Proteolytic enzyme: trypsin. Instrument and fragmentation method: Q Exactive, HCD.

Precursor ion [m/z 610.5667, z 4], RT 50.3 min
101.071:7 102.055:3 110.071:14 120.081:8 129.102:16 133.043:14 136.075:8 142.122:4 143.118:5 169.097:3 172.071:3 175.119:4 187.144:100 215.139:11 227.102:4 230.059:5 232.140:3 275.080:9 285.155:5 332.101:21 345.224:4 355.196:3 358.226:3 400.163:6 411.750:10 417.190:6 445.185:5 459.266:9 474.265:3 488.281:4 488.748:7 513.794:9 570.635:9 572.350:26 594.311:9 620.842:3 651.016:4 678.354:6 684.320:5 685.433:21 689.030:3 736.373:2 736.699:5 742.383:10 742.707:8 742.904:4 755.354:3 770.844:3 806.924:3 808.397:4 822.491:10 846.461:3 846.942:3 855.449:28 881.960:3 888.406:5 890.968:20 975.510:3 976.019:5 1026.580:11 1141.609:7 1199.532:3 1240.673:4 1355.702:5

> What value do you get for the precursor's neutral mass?
Using (m/z − 1.00728) × 4, the mass is 2438.238 Da.

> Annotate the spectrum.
{"175.119": "y1", "232.140": "y2", "345.224": "y3", "459.266": "y4", "572.350": "y5", "685.433": "y6", "822.491": "y7", "411.750": "y7^2", "1026.580": "y9", "513.794": "y9^2", "1141.609": "y10", "1240.673": "y11", "620.842": "y11^2", "1355.702": "y12", "678.354": "y12^2", "806.924": "y14^2", "855.449": "y15^2", "570.635": "y15^3", "890.968": "y16^2", "594.311": "y16^3", "976.019": "y18^2", "651.016": "y18^3", "689.030": "y19^3", "215.139": "b2", "846.942": "y15-NH3^2", "881.960": "y16-H2O^2", "187.144": "a2", "169.097": "int. AP", "172.071": "int. NG", "227.102": "int. PE", "275.080": "int. C(cam)N", "285.155": "int. NGI", "332.101": "int. C(cam)NG", "355.196": "int. PEK", "445.185": "int. IC(cam)NG", "684.320": "int. PEKDVD", "102.055": "imm. E", "110.071": "imm. H", "120.081": "imm. F", "133.043": "imm. C(cam)"}

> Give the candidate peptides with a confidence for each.
TIC(cam)NGIAPEKDVDGFHIINIGR
Certainty: 99%

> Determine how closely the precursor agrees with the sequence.
The calculated value is m/z 610.5667, and the resulting error is 0.0 ppm.

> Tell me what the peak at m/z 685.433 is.
The ion at m/z 685.433 is y6, corresponding to the last 6 residues (IINIGR), charge 1+.